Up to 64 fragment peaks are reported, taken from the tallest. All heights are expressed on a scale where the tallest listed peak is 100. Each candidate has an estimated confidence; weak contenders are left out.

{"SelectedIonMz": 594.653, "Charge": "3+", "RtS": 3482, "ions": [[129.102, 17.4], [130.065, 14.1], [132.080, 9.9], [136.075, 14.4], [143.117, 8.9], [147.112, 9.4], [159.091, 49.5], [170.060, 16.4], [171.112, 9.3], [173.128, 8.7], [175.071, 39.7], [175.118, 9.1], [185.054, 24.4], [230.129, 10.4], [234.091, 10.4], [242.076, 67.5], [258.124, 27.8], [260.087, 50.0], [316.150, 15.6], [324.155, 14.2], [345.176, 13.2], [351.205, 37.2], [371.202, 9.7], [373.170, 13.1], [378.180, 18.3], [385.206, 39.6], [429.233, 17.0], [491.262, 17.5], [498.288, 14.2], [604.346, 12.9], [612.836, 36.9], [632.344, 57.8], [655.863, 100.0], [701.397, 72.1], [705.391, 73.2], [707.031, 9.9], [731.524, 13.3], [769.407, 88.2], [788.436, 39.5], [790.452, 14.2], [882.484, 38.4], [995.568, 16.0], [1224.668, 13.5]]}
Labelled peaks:
int. GL-CO 143.117
int. GL 171.112
a2 175.071
y1 175.118
b2-H2O 185.054
b3-H2O 242.076
b3 260.087
int. SDI 316.150
a4 345.176
b4 373.170
y6^2 385.206
int. SDIL 429.233
y8^2 498.288
y5 632.344
y11^2 655.863
y12^2 705.391
y6 769.407
y14^2 790.452
y7 882.484
y8 995.568
Proposed sequence: DSGLVSDILIHGSK(gg)AR, 99%
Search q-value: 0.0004
Species: Mus musculus
Residues the ladder does not order: D1-S2, S6-I8, G12-A15

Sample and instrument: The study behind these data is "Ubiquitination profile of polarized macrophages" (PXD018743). The sample is from Mus musculus. Conditions of this sample: material: macrophages; treatment: vehicle (PBS); extract: K-ε-GG ubiquitin remnant peptide enrichment. Digestion was done with trypsin. Precursors were fragmented using HCD; instrument: Q Exactive.